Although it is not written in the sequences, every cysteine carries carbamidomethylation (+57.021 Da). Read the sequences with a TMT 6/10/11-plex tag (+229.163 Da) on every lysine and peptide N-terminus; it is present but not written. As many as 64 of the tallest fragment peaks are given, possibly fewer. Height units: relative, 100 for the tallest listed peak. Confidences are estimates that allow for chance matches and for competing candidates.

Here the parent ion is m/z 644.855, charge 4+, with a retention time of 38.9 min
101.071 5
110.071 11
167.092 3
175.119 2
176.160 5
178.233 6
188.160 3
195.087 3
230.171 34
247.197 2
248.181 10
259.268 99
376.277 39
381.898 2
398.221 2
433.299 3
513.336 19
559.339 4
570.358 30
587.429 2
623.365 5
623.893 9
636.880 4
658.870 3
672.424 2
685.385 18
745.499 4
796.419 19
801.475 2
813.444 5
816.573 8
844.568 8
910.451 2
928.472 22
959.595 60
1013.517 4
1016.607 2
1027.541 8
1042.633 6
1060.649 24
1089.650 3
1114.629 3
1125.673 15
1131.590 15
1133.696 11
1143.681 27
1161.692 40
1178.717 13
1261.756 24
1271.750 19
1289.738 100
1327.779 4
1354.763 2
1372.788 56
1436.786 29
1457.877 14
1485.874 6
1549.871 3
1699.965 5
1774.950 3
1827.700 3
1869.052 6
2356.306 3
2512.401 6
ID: KTGVDTTQM[+15.9949]IVDQDGHK
Confidence in the match: 0.99
Explained intensity: 58%; Cleavages seen: 14 of 16; Species: Bacillus subtilis; Neutral mass: 2575.391 Da; Residues the ladder does not order: T2-G3, Q8-M9
Fragment annotation:
imm Q	101.071
imm H	110.071
internal GH-28	167.092
internal GH	195.087
cleaved tag	230.171
y1	376.277
y5-18^2+	398.221
y2	513.336
y3	570.358
b1	587.429
y4	685.385
b3	745.499
y5-17	796.419
y5	813.444
a4	816.573
b4	844.568
y6	928.472
b5	959.595
y7	1027.541
b6-18	1042.633
b6	1060.649
a7	1133.696
b7-18	1143.681
b7	1161.692
b8-18	1271.750
b9-64	1372.788
b9	1436.786
b10-64	1485.874
b10	1549.871
b12-64	1699.965

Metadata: Source species: Bacillus subtilis PY79. Sample conditions: strain: PY79; material: mature spores; extract: high pH reversed-phase peptide fraction; fraction: 3. Digestion protease: trypsin. Instrument for these spectra: Orbitrap Fusion.